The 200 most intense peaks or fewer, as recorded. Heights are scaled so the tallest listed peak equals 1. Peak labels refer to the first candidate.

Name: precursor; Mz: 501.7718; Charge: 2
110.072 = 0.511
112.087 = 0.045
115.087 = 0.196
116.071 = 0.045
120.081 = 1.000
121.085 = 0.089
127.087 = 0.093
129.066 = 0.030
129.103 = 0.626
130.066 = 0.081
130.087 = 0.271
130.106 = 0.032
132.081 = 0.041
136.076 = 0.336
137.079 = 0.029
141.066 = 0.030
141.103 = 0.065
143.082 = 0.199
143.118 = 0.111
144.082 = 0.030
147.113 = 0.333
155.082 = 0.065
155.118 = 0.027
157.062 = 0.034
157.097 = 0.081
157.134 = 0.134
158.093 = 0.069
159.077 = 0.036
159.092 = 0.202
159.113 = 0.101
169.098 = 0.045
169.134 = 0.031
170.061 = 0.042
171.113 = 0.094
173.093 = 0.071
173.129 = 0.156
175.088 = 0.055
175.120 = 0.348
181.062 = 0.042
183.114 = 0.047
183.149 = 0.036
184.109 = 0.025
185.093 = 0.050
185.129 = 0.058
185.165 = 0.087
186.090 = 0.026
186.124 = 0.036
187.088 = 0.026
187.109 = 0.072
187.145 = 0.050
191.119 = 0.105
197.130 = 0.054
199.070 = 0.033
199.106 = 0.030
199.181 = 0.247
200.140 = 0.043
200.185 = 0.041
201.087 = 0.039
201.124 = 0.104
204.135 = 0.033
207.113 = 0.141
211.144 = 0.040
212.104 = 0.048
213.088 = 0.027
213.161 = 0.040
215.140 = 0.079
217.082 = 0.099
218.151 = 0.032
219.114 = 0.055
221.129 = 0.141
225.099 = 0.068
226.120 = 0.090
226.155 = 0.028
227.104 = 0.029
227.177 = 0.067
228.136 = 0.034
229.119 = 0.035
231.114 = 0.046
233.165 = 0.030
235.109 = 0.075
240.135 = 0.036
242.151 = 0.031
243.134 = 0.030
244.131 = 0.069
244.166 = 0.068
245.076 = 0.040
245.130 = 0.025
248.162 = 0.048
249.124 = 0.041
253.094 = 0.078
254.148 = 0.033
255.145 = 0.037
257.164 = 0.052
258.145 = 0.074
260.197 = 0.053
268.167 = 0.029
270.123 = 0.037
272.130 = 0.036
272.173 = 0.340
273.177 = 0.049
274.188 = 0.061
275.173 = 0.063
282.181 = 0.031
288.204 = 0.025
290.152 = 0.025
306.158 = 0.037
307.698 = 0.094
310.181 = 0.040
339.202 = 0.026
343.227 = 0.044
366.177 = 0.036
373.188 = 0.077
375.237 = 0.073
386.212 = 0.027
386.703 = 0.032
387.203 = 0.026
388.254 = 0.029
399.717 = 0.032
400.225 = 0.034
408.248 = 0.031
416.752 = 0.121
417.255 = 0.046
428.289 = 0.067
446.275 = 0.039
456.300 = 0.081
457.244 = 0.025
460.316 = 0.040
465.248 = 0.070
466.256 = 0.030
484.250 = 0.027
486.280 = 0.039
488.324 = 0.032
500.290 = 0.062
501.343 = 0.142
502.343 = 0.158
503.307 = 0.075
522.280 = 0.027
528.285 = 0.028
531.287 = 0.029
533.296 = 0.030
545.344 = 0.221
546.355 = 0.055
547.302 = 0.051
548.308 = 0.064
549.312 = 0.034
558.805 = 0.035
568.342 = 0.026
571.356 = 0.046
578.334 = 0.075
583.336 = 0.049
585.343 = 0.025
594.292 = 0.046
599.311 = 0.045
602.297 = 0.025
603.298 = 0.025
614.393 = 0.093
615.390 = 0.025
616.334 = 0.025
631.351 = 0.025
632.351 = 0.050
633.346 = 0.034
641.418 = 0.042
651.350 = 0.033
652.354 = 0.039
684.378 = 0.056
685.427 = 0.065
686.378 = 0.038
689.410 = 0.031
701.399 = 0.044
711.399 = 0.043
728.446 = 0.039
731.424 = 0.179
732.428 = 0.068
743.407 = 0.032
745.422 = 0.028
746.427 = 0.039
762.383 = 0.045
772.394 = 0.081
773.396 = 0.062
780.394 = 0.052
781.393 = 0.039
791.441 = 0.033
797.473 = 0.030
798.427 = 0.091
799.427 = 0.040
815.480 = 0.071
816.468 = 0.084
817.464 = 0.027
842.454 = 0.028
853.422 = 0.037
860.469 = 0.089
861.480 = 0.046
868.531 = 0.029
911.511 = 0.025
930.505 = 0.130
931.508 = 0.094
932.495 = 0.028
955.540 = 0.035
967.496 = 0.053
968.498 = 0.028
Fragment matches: [(175.12, "y1 +R"), (274.19, "y2 +V"), (375.24, "y3 +T"), (488.32, "y4 +L"), (545.34, "y5 +G"), (731.42, "y6 +W"), (860.47, "y7 +E"), (143.08, "b2 +AA"), (158.09, "y1-NH3"), (257.16, "y2-NH3"), (842.45, "y7-H2O"), (115.09, "a2"), (244.13, "a3"), (112.09, "imm R-NH3"), (159.09, "imm W"), (732.43, "y6 13C")]
Proposed peptides:
1. AAEWGLTVR	0.99
PTMs: none | Formula: C45H71N13O13 | Precursor mass error: -0.4 ppm | Share of listed intensity explained: 13% | Bond coverage: 7 of 8 | Residues whose order the peaks leave open: none

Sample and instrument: Proteins were digested with trypsin. Fragmented by HCD.